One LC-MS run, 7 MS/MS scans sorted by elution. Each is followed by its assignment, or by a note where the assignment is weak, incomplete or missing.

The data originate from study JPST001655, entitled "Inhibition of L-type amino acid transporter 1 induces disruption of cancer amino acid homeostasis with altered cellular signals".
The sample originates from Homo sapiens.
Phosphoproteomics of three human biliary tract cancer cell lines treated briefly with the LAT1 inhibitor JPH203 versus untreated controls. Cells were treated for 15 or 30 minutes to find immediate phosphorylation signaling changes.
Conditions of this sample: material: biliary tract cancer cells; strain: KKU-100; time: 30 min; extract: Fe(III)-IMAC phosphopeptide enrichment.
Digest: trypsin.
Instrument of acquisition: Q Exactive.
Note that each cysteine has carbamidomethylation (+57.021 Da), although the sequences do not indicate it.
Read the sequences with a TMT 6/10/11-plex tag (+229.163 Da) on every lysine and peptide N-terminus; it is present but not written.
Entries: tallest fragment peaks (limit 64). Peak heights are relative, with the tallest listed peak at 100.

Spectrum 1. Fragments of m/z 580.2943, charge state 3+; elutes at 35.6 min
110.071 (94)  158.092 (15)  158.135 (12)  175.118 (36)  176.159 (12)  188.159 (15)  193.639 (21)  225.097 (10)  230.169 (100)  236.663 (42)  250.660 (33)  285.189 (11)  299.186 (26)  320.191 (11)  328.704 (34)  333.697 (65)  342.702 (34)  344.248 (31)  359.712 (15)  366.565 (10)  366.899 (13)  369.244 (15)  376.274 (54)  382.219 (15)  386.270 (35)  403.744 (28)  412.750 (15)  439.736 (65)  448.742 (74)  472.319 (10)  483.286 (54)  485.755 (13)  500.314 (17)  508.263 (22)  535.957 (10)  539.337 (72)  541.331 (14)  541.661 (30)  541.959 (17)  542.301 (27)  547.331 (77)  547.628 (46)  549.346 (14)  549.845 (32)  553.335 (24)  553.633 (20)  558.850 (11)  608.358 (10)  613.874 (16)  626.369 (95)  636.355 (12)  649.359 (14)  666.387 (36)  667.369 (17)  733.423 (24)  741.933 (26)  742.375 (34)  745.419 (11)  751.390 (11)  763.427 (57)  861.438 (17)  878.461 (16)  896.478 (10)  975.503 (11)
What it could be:
- RNPS[+79.9663]PDHSYK	very high
Molecular formula: C67[13C]8H118N19[15N]2O24P
Intensity explained: 49%
Protein: U2 small nuclear ribonucleoprotein auxiliary factor 35 kDa subunit-related protein 2 (ZRSR2, Q15696)
Location: 381-390
Order taken from the database: none
Assignments:
* 376.274 = y1
* 539.337 = y2
* 626.369 = y3
* 763.427 = y4
* 382.219 = y4^2+
* 878.461 = y5
* 975.503 = y6
* 386.270 = b1
* 193.639 = b1^2+
* 500.314 = b2
* 250.660 = b2^2+
* 299.186 = b3^2+
* 608.358 = y3-H2O
* 745.419 = y4-H2O
* 483.286 = b2-NH3
* 666.387 = b4-H3PO4
* 333.697 = b4-H3PO4^2+
* 508.263 = b7-H3PO4^2+
* 472.319 = a2
* 547.628 = p-H3PO4^3+
* 225.097 = internal HS
* 110.071 = imm(H)
* 230.169 = intact tag

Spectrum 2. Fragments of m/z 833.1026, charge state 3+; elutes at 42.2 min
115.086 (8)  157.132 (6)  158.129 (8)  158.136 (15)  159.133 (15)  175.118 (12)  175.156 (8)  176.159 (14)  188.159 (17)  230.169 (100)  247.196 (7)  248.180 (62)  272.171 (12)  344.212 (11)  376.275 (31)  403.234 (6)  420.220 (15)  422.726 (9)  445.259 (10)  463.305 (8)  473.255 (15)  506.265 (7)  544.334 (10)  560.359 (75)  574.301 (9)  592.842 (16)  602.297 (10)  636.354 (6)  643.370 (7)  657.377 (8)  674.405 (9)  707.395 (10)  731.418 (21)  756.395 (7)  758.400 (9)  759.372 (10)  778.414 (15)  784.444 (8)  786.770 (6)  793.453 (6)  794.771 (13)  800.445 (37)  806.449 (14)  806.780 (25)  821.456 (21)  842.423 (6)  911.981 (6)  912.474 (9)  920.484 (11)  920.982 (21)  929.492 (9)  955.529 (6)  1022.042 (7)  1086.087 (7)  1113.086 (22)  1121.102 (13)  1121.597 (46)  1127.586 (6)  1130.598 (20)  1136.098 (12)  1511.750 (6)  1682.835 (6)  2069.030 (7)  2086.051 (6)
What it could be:
- NEERKS[+79.9663]QENLGNPSK	very high
Molecular formula: C93[13C]12H177N27[15N]3O37P
Intensity explained: 44%
Protein: Protein FAM234A (FAM234A, Q9H0X4)
Location: 16-30
Order taken from the database: K5-L10
Assignments:
* 376.275 = y1
* 463.305 = y2
* 560.359 = y3
* 674.405 = y4
* 731.418 = y5
* 344.212 = b1
* 473.255 = b2
* 602.297 = b3
* 758.400 = b4
* 272.171 = y3-NH3^2+
* 657.377 = y4-NH3
* 592.842 = b6-H3PO4^2+
* 778.414 = b9-H3PO4^2+
* 920.484 = b12-H3PO4^2+
* 445.259 = a2
* 574.301 = a3
* 800.445 = p-H3PO4^3+
* 230.169 = intact tag
* 920.982 = b12-H3PO4^2+ iso1

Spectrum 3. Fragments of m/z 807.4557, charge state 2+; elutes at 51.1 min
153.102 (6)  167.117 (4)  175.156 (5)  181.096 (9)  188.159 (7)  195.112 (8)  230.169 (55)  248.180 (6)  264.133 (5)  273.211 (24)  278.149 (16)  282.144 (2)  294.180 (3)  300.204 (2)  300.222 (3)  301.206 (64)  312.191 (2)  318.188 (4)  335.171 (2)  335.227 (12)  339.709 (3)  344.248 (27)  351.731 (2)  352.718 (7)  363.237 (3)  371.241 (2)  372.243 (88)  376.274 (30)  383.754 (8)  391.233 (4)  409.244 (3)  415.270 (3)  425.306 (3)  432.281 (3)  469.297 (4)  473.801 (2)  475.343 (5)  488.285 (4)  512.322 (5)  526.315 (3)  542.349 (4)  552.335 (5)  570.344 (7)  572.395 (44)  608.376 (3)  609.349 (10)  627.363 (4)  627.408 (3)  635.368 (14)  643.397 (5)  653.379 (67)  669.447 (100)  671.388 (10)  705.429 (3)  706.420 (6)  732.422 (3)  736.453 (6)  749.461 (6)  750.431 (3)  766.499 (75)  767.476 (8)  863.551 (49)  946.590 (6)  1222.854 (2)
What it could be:
- AAPTT[+79.9663]PPPPVK	very high
Molecular formula: C66[13C]8H123N14[15N]2O21P
Intensity explained: 78%
Protein: NCK-interacting protein with SH3 domain (NCKIPSD, Q9NZQ3)
Location: 177-187
Order taken from the database: none
Assignments:
* 376.274 = y1
* 475.343 = y2
* 572.395 = y3
* 669.447 = y4
* 766.499 = y5
* 383.754 = y5^2+
* 863.551 = y6
* 432.281 = y6^2+
* 301.206 = b1
* 372.243 = b2
* 469.297 = b3
* 570.344 = b4
* 946.590 = y7-H3PO4
* 473.801 = y7-H3PO4^2+
* 552.335 = b4-H2O
* 653.379 = b5-H3PO4
* 750.431 = b6-H3PO4
* 273.211 = a1
* 344.248 = a2
* 542.349 = a4
* 167.117 = internal PP-CO
* 195.112 = internal PP
* 294.180 = internal PPV
* 391.233 = internal PPPV
* 488.285 = internal PPPPV
* 230.169 = intact tag

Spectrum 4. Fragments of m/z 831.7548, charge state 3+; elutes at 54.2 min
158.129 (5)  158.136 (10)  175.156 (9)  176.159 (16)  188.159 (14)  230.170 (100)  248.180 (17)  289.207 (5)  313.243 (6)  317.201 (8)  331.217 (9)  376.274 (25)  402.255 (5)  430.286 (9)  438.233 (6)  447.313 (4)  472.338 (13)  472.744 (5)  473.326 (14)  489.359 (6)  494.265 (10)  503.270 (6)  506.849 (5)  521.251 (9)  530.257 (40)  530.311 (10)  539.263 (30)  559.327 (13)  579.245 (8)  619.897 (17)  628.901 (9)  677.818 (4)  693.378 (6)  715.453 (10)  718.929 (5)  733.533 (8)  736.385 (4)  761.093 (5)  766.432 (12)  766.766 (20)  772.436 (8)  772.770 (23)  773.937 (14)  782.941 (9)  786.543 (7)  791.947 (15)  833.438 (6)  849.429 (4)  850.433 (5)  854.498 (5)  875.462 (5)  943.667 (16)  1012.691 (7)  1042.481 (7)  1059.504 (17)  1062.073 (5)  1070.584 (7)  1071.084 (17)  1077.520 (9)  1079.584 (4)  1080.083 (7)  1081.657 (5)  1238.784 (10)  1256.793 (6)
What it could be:
- SLECRS[+79.9663]DPES[+79.9663]PIKK	very high
Molecular formula: C92[13C]12H178N23[15N]3O37P2S
Intensity explained: 41%
Protein: EH domain-binding protein 1 (EHBP1, Q8NDI1)
Location: 742-755
Order taken from the database: C4-R5, S6-D7, P8-S10, P11-I12
Assignments:
* 376.274 = y1
* 733.533 = y2
* 943.667 = y4
* 472.338 = y4^2+
* 317.201 = b1
* 430.286 = b2
* 559.327 = b3
* 875.462 = b5
* 438.233 = b5^2+
* 579.245 = b7^2+
* 1012.691 = y5-H3PO4
* 506.849 = y5-H3PO4^2+
* 1238.784 = y7-H3PO4
* 619.897 = y7-H3PO4^2+
* 472.744 = b6-H3PO4^2+
* 530.257 = b7-H3PO4^2+
* 289.207 = a1
* 230.170 = intact tag

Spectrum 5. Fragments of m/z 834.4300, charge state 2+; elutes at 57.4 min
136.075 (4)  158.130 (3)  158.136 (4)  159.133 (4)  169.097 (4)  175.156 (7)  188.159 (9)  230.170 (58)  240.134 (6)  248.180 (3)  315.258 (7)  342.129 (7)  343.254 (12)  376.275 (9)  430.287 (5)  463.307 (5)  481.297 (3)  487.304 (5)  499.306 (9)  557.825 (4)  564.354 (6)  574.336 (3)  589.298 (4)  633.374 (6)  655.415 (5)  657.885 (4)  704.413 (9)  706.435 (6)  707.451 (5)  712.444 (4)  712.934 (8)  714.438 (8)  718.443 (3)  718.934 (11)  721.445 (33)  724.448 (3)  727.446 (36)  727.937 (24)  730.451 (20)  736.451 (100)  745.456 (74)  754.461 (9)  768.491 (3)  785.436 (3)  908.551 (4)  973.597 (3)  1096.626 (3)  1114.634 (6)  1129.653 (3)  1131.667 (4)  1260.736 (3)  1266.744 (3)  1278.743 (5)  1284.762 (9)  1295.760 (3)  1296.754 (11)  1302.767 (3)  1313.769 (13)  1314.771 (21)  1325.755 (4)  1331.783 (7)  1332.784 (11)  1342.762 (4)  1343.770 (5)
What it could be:
- LSS[+79.9663]LRAS[+79.9663]TSK	high
Molecular formula: C59[13C]8H122N16[15N]2O26P2
Intensity explained: 21%
Protein: Small ribosomal subunit protein eS6 (RPS6, P62753)
Location: 234-243
Order taken from the database: S3-S7
Assignments:
* 376.275 = y1
* 463.307 = y2
* 564.354 = y3
* 343.254 = b1
* 430.287 = b2
* 633.374 = y4-H3PO4
* 704.413 = y5-H3PO4
* 973.597 = y7-H3PO4
* 487.304 = y7-H3PO4^2+
* 499.306 = b3-H3PO4
* 768.491 = b5-H3PO4
* 315.258 = a1
* 785.436 = p-H3PO4^2+
* 230.170 = intact tag

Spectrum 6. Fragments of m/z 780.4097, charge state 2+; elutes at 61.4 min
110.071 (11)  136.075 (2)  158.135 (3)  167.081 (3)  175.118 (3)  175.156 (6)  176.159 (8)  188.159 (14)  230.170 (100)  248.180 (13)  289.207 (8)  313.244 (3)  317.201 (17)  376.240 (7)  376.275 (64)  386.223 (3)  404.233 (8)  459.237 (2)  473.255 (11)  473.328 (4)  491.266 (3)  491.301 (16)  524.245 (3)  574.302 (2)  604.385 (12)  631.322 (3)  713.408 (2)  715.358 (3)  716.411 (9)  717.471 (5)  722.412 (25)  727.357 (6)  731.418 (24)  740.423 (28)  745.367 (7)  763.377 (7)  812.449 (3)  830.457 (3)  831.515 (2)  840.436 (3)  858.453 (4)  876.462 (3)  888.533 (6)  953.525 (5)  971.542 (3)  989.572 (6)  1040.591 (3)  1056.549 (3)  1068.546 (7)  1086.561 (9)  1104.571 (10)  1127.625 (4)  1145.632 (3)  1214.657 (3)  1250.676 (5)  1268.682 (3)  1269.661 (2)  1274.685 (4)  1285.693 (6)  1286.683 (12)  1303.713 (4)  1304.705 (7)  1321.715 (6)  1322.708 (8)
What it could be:
- SSST[+79.9663]GNLLDK	low
- SSS[+79.9663]TGNLLDK	low
Protein: BAR/IMD domain-containing adapter protein 2 (BAIAP2, Q9UQB8)
Location: 452-461
Assignments (first sequence):
* 376.275 = y1
* 491.301 = y2
* 604.385 = y3
* 717.471 = y4
* 831.515 = y5
* 888.533 = y6
* 317.201 = b1
* 404.233 = b2
* 491.266 = b3
* 1145.632 = y9-H3PO4
* 386.223 = b2-H2O
* 473.255 = b3-H2O
* 574.302 = b4-H3PO4
* 631.322 = b5-H3PO4
* 745.367 = b6-H3PO4
* 858.453 = b7-H3PO4
* 971.542 = b8-H3PO4
* 1086.561 = b9-H3PO4
* 289.207 = a1
* 376.240 = a2
* 731.418 = p-H3PO4^2+
* 230.170 = intact tag

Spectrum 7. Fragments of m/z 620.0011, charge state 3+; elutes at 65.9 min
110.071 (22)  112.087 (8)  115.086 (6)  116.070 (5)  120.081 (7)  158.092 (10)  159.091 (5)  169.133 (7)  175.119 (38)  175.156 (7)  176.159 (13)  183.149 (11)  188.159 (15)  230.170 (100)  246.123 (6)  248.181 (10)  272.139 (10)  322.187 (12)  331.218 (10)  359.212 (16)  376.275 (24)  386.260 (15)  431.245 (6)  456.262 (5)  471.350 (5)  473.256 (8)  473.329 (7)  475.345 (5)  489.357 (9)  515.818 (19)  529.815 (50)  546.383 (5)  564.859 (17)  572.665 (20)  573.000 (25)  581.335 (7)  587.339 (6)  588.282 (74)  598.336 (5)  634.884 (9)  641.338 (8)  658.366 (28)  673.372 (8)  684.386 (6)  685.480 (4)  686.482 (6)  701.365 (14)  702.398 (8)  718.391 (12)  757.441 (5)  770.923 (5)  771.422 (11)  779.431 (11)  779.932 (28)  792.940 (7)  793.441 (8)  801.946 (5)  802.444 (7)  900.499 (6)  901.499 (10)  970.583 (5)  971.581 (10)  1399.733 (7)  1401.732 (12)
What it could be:
- ENDIKPLTS[+79.9663]FR	moderate
- ENDIKPLT[+79.9663]SFR	very low
Protein: Delta(14)-sterol reductase LBR (LBR, Q14739)
Location: 51-61
Assignments (first sequence):
* 175.119 = y1
* 322.187 = y2
* 359.212 = b1
* 473.256 = b2
* 588.282 = b3
* 701.365 = b4
* 529.815 = b5^2+
* 634.884 = b7^2+
* 158.092 = y1-NH3
* 702.398 = y6-H3PO4
* 331.218 = a1
* 673.372 = a4
* 587.339 = p-H3PO4^3+
* 112.087 = imm(R-NH3)
* 120.081 = imm(F)
* 230.170 = intact tag